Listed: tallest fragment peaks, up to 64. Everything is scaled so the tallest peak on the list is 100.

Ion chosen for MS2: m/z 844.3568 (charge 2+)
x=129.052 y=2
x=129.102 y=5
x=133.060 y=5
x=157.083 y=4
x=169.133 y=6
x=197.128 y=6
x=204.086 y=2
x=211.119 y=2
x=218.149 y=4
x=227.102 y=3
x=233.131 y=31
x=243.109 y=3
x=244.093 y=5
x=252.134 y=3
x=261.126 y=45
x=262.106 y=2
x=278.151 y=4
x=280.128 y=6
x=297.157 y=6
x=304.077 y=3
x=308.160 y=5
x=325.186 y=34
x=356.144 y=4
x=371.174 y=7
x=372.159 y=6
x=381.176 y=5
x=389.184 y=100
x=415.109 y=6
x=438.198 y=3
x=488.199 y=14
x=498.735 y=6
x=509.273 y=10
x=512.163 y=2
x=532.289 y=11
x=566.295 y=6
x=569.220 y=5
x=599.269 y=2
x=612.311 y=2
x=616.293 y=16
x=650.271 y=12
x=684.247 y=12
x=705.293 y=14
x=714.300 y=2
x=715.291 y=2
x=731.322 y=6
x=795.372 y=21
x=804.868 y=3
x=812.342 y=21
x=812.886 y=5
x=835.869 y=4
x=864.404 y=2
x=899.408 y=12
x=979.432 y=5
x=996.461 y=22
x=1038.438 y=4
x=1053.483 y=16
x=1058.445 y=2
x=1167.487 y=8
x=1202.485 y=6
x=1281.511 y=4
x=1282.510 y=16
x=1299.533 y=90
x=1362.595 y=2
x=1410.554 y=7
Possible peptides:
  M(ox)LQPC(mmts)GPPADKPEEN (prob. 0.99)
PTMs: oxidation on M1 and methylthio (MMTS) blocking on C5 | Elemental formula: C69H110N18O25S3 | Intensity explained: 76% | Organism: Homo sapiens
Labelled peaks:
- b(3), 389.184
- y(12), 1299.533
- b(2), 261.126
- b(3)-CH4SO, 325.186
- a(2), 233.131
- y(9), 996.461
- y(12)-NH3, 1282.510
- y(5), 616.293
- y(10), 1053.483
- y(4), 488.199
- b(13)-NH3++, 705.293
- y(8), 899.408
- y(12)++, 650.271
- internal PPADK, 509.273
- y(13)-NH3, 1410.554
- b(3)-H2O, 371.174
- y(9)++, 498.735
- b(3)-NH3, 372.159
- y(11), 1202.485
- y(6), 731.322
- b(2)-CH4SO, 197.128
- y(9)-NH3, 979.432
- y(2)-H2O, 244.093
- internal PPAD, 381.176
- y(1), 133.060
- internal PC(mmts)GPPA, 569.220
- y(12)-H2O, 1281.511
- internal PEE, 356.144
- internal GPP, 252.134
- internal PC(mmts)G, 304.077
- internal PE, 227.102
- y(2), 262.106
- y(13)++, 714.300
- y(5)-NH3, 599.269

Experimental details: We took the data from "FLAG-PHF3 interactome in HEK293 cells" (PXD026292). Species of origin: Homo sapiens. The sample: strain: HEK293T; material: cells (anti-FLAG immunoprecipitate); time: 48 h after transfection; extract: glycine eluate, trypsin digest. Enzymatic digestion was performed using trypsin. MS/MS on Q Exactive, fragmentation by HCD.